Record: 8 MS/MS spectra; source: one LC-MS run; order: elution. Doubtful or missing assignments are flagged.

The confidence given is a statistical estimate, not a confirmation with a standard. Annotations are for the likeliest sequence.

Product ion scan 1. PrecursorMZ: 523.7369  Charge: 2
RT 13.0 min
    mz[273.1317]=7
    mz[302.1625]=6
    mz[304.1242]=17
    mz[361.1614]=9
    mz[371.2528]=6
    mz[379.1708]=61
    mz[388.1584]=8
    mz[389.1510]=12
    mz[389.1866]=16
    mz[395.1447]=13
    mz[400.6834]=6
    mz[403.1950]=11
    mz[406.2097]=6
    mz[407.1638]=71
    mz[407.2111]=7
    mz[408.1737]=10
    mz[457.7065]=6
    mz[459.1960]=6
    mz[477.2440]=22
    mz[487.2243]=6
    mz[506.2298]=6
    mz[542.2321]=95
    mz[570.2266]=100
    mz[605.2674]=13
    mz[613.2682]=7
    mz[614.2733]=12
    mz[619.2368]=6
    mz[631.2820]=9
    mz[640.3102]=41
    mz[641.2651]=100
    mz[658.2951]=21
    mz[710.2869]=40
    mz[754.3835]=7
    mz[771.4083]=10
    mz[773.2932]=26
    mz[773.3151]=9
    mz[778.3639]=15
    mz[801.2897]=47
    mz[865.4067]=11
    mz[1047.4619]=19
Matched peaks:
m/z 406.21: y3 +C(+57.02)VK
m/z 477.24: y4 +A
m/z 640.31: y5 +Y
m/z 389.19: y6(2+) +H
m/z 407.16: b4
m/z 570.23: b5 +Y
m/z 641.27: b6 +A
m/z 801.29: b7 +C(+57.02)
m/z 389.15: b4-H2O
m/z 379.17: a4
m/z 542.23: a5
m/z 613.27: a6
m/z 773.29: a7
m/z 388.16: SHY internal
m/z 459.20: ASHY internal
Shortlist:
1) (-17.03)-QASHYAC(+57.02)VK (very high, 99%)
Elemental formula: C45H67N13O14S | Calculated monoisotopic mass: 1045.4651 Da | Precursor mass error: -5.6 ppm | Protein: Metalloproteinase inhibitor 2 (timp2a, A0A8C9X7C2)

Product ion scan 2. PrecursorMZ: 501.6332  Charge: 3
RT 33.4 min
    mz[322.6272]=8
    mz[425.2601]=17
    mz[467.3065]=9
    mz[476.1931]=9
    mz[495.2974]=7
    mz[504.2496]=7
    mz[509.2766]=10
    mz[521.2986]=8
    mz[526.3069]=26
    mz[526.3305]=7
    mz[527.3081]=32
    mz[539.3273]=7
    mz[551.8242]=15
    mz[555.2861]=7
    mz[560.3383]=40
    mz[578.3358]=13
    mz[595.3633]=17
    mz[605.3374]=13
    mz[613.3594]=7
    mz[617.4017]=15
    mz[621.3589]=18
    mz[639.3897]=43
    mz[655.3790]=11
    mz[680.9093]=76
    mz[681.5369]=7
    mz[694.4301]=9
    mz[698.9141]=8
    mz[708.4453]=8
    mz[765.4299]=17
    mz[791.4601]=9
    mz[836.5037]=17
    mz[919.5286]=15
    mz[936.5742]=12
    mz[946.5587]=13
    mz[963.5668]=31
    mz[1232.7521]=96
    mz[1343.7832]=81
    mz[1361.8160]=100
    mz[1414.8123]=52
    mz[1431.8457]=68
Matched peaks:
m/z 425.26: y3 +HLR
m/z 526.31: y4 +T
m/z 639.39: y5 +L
m/z 963.57: y8 +PQV
m/z 560.34: y9(2+) +R
m/z 1232.75: y10 +I
m/z 680.91: y11(2+) +Q
m/z 1431.85: y12 +A
m/z 765.43: b7
m/z 509.28: y4-NH3
m/z 551.82: y9-NH3(2+)
m/z 1343.78: y11-NH3
m/z 1414.81: y12-NH3
m/z 495.30: QIRP internal
Shortlist:
1) AAQIRPQVLTHLR (very high, 99%)
Elemental formula: C66H115N23O17 | Calculated monoisotopic mass: 1501.8841 Da | Precursor mass error: -4.2 ppm

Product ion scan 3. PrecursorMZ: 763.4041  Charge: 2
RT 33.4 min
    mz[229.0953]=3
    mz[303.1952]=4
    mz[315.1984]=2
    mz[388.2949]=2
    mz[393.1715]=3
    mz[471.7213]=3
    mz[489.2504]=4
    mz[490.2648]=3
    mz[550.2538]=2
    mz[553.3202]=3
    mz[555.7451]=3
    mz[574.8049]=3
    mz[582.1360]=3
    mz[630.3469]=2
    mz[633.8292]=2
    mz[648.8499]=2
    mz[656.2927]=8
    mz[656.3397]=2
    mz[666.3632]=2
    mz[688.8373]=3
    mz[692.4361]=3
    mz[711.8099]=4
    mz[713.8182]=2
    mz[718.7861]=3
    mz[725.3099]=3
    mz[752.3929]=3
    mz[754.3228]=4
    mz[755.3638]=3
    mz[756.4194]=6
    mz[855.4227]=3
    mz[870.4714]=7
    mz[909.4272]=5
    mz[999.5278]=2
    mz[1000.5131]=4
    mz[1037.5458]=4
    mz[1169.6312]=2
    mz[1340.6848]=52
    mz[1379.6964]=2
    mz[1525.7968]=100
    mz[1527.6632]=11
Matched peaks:
m/z 756.42: y8
m/z 870.47: y9 +N
m/z 999.53: y10 +E
m/z 1340.68: y13 +PMI
m/z 656.34: b6
m/z 1037.55: b10
m/z 1379.70: b14
m/z 1525.80: precursor
Shortlist:
1) GKPMIENPAVGEVGK (high, 90%)
Elemental formula: C66H112N18O21S | Calculated monoisotopic mass: 1524.7970 Da | Precursor mass error: -2.2 ppm | Protein: Basal cell adhesion molecule (Lutheran blood group) (bcam, A0A8D0A3A4)

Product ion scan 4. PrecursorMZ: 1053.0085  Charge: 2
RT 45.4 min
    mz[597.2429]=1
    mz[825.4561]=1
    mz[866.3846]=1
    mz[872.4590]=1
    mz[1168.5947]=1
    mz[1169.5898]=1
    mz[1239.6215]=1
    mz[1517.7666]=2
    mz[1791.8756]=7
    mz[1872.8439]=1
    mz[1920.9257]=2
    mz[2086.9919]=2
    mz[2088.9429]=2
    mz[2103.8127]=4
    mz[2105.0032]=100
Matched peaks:
m/z 1168.59: y11
m/z 1239.62: y12 +A
m/z 1791.88: y18
m/z 1920.93: y19 +E
m/z 597.24: b6
m/z 866.38: b9 +PTA
m/z 2105.00: precursor
m/z 1169.59: y11 M+1
Shortlist:
1) SPEPEGPTAAPEAIPSSTNPR (high, 90%)
Elemental formula: C89H141N25O34 | Calculated monoisotopic mass: 2104.0073 Da | Precursor mass error: -2.3 ppm | Protein: Antithrombin-III (serpinc1, A0A8D0D527)

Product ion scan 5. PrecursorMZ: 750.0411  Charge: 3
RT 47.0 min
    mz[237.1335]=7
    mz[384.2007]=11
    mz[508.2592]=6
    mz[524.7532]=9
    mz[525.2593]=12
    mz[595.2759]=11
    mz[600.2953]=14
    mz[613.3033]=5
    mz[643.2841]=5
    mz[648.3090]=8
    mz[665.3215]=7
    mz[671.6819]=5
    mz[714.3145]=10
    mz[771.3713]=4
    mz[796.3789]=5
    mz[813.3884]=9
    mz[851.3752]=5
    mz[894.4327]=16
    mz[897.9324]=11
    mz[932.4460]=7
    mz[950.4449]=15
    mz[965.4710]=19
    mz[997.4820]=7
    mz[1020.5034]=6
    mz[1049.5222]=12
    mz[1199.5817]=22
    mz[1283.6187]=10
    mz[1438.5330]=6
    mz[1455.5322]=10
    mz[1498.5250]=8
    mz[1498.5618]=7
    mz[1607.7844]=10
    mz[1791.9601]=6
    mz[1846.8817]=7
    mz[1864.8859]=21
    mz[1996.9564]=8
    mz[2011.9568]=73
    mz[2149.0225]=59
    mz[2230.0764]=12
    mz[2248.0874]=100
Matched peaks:
m/z 595.28: y5
m/z 894.43: y7 +WI
m/z 965.47: y8 +A
m/z 1199.58: y10 +PH
m/z 600.30: y10(2+)
m/z 1607.78: y14
m/z 1864.89: y17 +AGE
m/z 2011.96: y18 +F
m/z 2149.02: y19 +H
m/z 237.13: b2 +VH
m/z 384.20: b3 +F
m/z 950.44: b9
m/z 1049.52: b10 +V
m/z 525.26: b10(2+)
m/z 1283.62: b12 +PH
m/z 1846.88: y17-H2O
m/z 997.48: y18-H2O(2+)
m/z 2248.09: precursor
Shortlist:
1) VHFAGEHTAVPHAWIETSMK (high, 90%)
Elemental formula: C102H150N28O28S | Calculated monoisotopic mass: 2247.0895 Da | Precursor mass error: +5.3 ppm

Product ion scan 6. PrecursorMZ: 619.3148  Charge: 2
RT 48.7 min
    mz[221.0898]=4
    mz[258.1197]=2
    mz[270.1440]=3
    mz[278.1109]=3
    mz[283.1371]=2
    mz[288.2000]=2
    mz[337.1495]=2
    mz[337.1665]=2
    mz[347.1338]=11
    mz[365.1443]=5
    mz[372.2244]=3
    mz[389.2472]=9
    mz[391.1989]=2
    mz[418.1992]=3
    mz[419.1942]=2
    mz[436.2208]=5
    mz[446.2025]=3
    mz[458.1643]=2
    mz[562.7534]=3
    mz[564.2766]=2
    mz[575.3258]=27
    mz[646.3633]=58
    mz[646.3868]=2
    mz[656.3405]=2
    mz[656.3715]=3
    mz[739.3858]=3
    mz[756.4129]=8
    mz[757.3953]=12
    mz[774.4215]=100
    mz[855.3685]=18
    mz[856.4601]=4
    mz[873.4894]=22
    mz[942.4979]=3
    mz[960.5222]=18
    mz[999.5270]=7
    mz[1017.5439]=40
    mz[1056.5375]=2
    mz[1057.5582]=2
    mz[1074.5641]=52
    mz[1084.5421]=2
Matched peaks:
m/z 288.20: y2 +LR
m/z 389.25: y3 +T
m/z 575.33: y4 +W
m/z 646.36: y5 +A
m/z 774.42: y6 +Q
m/z 873.49: y7 +V
m/z 960.52: y8 +S
m/z 1017.54: y9 +G
m/z 1074.56: y10 +G
m/z 221.09: b2 +YG
m/z 278.11: b3 +G
m/z 365.14: b4 +S
m/z 372.22: y3-NH3
m/z 756.41: y6-H2O
m/z 757.40: y6-NH3
m/z 856.46: y7-NH3
m/z 999.53: y9-H2O
m/z 347.13: b4-H2O
m/z 446.20: b5-H2O
m/z 337.15: a4
m/z 258.12: AW internal
Shortlist:
1) YGGSVQAWTLR (very high, 99%)
Elemental formula: C56H84N16O16 | Calculated monoisotopic mass: 1236.6251 Da | Precursor mass error: -8.1 ppm | Protein: Uncharacterized LOC116054692 (LOC116054692, A0A8C9Y2M6)

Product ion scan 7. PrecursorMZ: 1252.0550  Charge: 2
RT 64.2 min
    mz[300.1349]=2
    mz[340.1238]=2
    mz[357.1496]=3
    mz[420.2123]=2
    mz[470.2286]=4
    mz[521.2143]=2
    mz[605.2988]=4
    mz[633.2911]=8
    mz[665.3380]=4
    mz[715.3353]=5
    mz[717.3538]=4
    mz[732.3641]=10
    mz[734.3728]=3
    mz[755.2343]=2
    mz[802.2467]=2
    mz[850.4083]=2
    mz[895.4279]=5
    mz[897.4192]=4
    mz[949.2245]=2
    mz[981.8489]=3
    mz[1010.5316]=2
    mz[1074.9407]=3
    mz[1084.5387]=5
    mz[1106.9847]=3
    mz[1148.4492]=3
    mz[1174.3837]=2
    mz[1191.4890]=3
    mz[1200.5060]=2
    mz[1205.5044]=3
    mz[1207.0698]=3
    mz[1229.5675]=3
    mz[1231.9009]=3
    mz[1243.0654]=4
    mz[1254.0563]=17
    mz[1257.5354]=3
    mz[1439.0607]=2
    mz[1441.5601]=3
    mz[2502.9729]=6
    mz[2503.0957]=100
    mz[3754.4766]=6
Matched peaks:
m/z 420.21: y4
m/z 1257.54: y11
m/z 357.15: b3 +NQN
m/z 470.23: b4 +L
m/z 633.29: b5 +Y
m/z 732.36: b6 +V
m/z 895.43: b7 +Y
m/z 340.12: b3-NH3
m/z 715.34: b6-NH3
m/z 605.30: a5
m/z 2503.10: precursor
Shortlist:
1) NQNLYVYSTYDSC(+57.02)YAQIEGSK (high, 90%)
Elemental formula: C109H159N27O39S | Calculated monoisotopic mass: 2502.1009 Da | Precursor mass error: -2.2 ppm | Protein: Zona pellucida sperm-binding protein 4-like (LOC116065541, A0A8D0A457)

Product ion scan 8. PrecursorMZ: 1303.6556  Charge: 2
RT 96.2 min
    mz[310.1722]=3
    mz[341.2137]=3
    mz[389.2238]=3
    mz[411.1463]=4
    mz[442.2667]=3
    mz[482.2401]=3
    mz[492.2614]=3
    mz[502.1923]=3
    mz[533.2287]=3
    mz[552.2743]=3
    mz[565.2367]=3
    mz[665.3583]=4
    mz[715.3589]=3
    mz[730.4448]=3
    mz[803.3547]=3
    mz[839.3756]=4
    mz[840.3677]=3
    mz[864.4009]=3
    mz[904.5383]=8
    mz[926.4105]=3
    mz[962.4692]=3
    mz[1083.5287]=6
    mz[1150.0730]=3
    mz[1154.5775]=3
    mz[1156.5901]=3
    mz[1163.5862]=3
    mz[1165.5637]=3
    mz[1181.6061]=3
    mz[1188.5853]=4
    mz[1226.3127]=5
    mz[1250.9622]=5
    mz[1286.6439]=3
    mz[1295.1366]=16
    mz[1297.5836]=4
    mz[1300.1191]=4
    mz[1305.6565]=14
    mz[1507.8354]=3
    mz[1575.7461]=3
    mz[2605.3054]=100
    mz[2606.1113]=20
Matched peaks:
m/z 310.17: y2 +YK
m/z 904.54: y8
m/z 839.38: b7
m/z 926.41: b8 +S
m/z 1297.58: b12
m/z 1295.14: precursor-NH3(2+)
Shortlist:
1) TFTC(+57.02)MVVSGSNLIEYPVSVLVYK (low, 60%)
2) something unlisted (low, 40%)

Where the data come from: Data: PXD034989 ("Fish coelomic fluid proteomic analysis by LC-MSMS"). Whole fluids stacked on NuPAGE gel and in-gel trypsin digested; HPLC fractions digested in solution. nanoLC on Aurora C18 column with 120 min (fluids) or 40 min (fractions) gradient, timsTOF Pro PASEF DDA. Proteins were subjected to digestion with trypsin. Mass spectrometer: timsTOF Pro.